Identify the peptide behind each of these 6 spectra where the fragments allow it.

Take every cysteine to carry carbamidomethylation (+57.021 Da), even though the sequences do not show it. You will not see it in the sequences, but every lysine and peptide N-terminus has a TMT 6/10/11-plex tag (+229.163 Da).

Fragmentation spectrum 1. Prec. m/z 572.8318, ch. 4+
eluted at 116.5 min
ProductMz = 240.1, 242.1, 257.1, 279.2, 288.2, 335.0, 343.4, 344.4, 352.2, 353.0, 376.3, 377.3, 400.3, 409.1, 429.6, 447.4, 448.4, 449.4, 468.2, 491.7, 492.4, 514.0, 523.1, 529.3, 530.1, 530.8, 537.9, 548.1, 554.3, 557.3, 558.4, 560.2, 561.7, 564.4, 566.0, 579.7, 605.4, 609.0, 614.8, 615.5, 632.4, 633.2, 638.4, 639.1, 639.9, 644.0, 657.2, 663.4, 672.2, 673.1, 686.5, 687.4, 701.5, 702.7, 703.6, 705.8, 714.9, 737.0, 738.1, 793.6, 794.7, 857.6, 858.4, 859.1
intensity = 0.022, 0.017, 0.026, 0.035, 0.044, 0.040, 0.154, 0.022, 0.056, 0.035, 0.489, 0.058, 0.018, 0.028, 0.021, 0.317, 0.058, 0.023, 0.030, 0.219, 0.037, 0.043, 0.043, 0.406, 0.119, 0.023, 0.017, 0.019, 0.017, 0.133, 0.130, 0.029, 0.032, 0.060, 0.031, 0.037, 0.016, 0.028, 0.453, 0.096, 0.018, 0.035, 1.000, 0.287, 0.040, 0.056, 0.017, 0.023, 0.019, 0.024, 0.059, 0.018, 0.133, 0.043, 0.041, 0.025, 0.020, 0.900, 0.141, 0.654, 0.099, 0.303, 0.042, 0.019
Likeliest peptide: NKLN(+0.98)DLEDALQQAK
Match probability: 0.95
Also possible: nothing close
Chemical formula: C91[13C]12H173N22[15N]3O32
Theoretical neutral mass: 2287.2992 Da
Precursor mass error: -0.5 ppm
Annotation: 376.3 y1; 377.3 y1+i; 447.4 y2; 448.4 y2+i; 557.3 y3-18 or y8-18(2+); 644.0 b7(2+); 701.5 b2 or b8(2+); 737.0 b9(2+); 793.6 b10(2+); 857.6 b11(2+)

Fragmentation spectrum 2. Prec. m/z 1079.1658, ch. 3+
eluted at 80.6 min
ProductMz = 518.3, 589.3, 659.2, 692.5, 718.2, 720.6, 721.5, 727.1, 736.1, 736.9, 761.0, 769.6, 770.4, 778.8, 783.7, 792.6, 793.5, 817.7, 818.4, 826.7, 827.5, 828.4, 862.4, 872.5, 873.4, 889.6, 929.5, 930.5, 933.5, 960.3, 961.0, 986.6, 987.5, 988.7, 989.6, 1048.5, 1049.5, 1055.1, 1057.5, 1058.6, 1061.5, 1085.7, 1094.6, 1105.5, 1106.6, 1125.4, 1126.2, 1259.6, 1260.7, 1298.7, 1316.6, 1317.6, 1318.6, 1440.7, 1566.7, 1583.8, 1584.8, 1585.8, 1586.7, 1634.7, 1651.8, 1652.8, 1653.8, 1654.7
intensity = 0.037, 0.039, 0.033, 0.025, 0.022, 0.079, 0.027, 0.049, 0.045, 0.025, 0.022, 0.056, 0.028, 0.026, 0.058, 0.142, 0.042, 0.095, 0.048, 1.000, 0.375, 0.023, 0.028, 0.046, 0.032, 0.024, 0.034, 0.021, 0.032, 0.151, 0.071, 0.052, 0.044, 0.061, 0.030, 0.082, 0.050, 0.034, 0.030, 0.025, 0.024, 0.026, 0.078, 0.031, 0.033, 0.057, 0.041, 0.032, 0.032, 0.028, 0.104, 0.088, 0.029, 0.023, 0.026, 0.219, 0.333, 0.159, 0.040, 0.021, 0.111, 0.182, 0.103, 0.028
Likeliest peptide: GTGGSTGDADGPGGPGIPDGPGGN(+0.98)AGGPGEAGATGGR
Match probability: 0.60
Also possible: GTGGSTGDADGPGGPGIPDGPGGNAGGPGEAGATGGR isolated at M+1 (0.20)
The 1 Da shift has two readings: isotope or deamidation.
Annotation (first sequence): 518.3 y6; 692.5 y17(2+); 792.6 b17(2+); 826.7 y20(2+); 862.4 b8; 872.5 y10; 873.4 y10+i; 929.5 y11; 930.5 y11+i; 933.5 b9; 960.3 y23(2+); 986.6 y12; 1048.5 b10; 1049.5 b10+i; 1057.5 y13; 1058.6 y13+i; 1094.6 y27(2+); 1105.5 b11; 1259.6 b13; 1260.7 b13+i; 1298.7 b14-18; 1316.6 b14; 1317.6 b14+i; 1440.7 y18; 1583.8 b17; 1634.7 y20-18; 1652.8 y20; 1653.8 y20+i

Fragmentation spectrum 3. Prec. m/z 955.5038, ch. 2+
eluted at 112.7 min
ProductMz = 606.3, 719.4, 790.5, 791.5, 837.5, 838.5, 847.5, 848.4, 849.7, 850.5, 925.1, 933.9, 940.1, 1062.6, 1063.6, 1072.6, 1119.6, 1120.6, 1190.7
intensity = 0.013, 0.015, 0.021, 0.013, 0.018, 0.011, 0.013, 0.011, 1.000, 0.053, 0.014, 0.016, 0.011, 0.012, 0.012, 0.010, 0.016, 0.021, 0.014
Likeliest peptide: MNMLAGPQPYGGSK isolated at M+1
Match probability: 0.80
Also possible: nothing close
Annotation: 790.5 b5; 791.5 b5+i; 837.5 y6; 838.5 y6+i; 1072.6 b8

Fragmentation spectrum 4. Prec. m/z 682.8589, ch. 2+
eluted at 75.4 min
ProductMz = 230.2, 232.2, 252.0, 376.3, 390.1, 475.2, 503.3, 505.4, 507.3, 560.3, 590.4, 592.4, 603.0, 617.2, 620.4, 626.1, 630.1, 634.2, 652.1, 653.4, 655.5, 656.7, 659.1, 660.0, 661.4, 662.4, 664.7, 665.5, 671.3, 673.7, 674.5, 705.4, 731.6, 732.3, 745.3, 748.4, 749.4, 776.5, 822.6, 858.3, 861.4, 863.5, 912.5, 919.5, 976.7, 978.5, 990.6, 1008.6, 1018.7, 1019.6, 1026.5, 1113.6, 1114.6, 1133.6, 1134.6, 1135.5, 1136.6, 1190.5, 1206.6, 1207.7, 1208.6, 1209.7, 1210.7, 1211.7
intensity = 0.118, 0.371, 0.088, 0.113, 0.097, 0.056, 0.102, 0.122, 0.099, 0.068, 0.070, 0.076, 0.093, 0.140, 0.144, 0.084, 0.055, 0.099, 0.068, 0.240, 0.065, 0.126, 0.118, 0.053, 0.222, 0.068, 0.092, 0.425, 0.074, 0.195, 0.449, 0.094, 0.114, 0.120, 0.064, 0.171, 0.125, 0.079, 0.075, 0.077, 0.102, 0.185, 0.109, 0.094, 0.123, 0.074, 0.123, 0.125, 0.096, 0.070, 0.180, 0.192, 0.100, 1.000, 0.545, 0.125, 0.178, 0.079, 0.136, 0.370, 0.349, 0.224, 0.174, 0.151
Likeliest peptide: GGYLQGNVN(+0.98)GR
Match probability: 0.99
Also possible: nothing close
Chemical formula: C55[13C]4H94N17[15N]O19
Theoretical neutral mass: 1363.7047 Da
Precursor mass error: -1.1 ppm
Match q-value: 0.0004
Annotation: 232.2 y2; 507.3 b3; 560.3 y5; 592.4 a4; 617.2 y6; 620.4 b4; 673.7 p-18(2+); 745.3 y7; 748.4 b5; 858.3 y8; 919.5 b7; 990.6 a8; 1018.7 b8; 1019.6 b8+i; 1133.6 b9; 1134.6 b9+i; 1190.5 b10

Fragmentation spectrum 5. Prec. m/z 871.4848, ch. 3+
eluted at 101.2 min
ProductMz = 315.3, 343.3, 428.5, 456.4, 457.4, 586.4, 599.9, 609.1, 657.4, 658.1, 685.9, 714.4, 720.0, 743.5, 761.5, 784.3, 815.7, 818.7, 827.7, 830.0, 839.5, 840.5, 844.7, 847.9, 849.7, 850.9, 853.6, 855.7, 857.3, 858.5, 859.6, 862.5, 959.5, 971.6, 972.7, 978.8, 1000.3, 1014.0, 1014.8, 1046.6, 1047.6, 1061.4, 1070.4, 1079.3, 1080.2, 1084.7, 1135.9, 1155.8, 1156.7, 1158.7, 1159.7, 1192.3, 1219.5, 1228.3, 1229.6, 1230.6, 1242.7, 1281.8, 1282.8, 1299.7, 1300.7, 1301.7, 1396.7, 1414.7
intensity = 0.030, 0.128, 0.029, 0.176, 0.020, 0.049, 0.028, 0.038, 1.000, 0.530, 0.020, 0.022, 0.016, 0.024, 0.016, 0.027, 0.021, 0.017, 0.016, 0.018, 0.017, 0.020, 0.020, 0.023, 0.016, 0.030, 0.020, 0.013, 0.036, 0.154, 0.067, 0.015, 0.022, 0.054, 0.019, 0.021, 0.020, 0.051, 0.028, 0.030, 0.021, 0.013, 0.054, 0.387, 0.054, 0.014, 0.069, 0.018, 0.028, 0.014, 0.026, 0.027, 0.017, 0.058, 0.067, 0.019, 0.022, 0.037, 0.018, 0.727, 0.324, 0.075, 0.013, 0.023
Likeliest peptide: LIPGSSGKN(+0.98)GPVSSGTGAPGSLGR
Match probability: 0.98
Also possible: nothing close
Chemical formula: C106[13C]8H192N30[15N]2O37
Theoretical neutral mass: 2611.4335 Da
Precursor mass error: -0.4 ppm
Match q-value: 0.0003
Annotation: 315.3 a1; 343.3 b1; 428.5 a2; 456.4 b2; 457.4 b2+i; 586.4 y6; 599.9 b8(2+); 657.4 y7; 714.4 y8; 784.3 b12(2+); 959.5 y11; 978.8 b17(2+); 1046.6 y12; 1047.6 y12+i; 1079.3 y22(2+); 1135.9 y23(2+); 1242.7 y14; 1281.8 y15-18; 1282.8 y15-18+i; 1299.7 y15; 1300.7 y15+i; 1414.7 y16

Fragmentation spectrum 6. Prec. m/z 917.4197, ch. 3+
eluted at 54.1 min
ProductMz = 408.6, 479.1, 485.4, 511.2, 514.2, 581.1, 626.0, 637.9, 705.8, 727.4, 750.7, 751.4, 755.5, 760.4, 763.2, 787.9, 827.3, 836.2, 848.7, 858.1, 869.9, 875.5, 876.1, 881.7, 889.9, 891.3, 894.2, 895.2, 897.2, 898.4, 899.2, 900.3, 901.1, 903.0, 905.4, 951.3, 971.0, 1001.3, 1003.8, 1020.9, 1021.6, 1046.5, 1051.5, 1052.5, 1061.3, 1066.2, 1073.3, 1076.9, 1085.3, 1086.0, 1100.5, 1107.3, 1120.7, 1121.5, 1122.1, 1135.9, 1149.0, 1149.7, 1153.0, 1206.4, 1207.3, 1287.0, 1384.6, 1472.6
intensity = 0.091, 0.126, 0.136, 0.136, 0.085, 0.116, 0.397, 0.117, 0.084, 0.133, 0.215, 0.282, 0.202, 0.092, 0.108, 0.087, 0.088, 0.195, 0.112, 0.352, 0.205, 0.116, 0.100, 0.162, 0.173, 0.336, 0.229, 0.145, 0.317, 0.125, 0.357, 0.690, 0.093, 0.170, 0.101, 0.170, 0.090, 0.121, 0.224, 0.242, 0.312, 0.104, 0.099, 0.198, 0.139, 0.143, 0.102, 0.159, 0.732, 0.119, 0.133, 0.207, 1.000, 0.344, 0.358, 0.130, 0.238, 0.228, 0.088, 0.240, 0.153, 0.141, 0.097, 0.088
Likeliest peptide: IGPQ(+0.98)HAATNATHAGNQGGQQAGGGCC
Match probability: 0.55
Also possible: IGPQHAATNATHAGNQGGQQAGGGCC isolated at M+1 (0.35)
The 1 Da shift has two readings: isotope or deamidation.
Annotation (first sequence): 479.1 b3-18; 581.1 y6; 750.7 b13(2+); 763.2 b5; 858.1 b25(3+); 891.3 b16-18(2+); 894.2 y9; 895.2 y9+i; 900.3 b16(2+); 905.4 b7; 951.3 y10; 1021.6 b19(2+); 1061.3 y11-18; 1085.3 b20(2+); 1120.7 b9; 1121.5 b9+i; 1149.7 b22(2+); 1206.4 b24(2+); 1287.0 b25(2+)

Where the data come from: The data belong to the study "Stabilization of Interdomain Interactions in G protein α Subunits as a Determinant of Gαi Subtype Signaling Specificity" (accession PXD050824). Species sampled: Homo sapiens. Protease: trypsin. Note that the data were acquired on Orbitrap Fusion with CID fragmentation. Fragments were measured at unit resolution, so match them within 0.5 m/z.